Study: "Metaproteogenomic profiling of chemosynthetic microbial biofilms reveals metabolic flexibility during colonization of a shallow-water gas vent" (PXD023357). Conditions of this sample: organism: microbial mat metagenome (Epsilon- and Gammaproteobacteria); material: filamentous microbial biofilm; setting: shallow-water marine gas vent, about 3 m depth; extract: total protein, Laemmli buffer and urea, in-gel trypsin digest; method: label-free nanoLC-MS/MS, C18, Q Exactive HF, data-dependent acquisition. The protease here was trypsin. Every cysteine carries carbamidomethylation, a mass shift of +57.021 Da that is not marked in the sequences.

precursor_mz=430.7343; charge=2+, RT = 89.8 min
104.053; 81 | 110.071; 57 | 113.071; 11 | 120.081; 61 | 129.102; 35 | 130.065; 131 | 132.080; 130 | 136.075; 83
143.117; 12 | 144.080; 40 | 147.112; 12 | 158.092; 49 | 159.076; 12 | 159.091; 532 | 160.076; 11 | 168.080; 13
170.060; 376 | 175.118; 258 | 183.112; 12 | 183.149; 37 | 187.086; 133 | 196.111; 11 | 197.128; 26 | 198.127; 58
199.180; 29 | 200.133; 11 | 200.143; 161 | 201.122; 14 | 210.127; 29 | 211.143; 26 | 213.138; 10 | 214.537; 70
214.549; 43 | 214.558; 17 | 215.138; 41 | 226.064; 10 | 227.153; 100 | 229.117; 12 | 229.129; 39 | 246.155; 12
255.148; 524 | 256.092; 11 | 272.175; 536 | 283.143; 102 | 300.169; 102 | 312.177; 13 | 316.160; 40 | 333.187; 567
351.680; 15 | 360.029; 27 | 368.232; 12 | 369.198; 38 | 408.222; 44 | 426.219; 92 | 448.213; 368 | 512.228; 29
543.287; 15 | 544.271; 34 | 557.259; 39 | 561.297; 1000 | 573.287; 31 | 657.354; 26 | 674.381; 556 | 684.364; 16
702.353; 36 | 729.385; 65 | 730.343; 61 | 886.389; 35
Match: WLIDSAR (prob. 0.98)
Modifications: none; Elemental formula: C39H61N11O11; Precursor error: -1.3 ppm; Intensity explained: 58%; Bond coverage: 6 of 6; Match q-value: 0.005; Measured neutral mass: 859.454 Da; Residues the ladder does not order: none
Fragment assignments:
ion	m/z
y1	175.118
y2	246.155
y3	333.187
y4	448.213
y5	561.297
y6	674.381
b2	300.169
y1-NH3	158.092
y2-NH3	229.129
y3-NH3	316.160
y5-H2O	543.287
y5-NH3	544.271
y6-NH3	657.354
a2	272.175
int(SA)	159.076
int(ID-CO)	201.122
int(ID)	229.117
Imm-W	159.091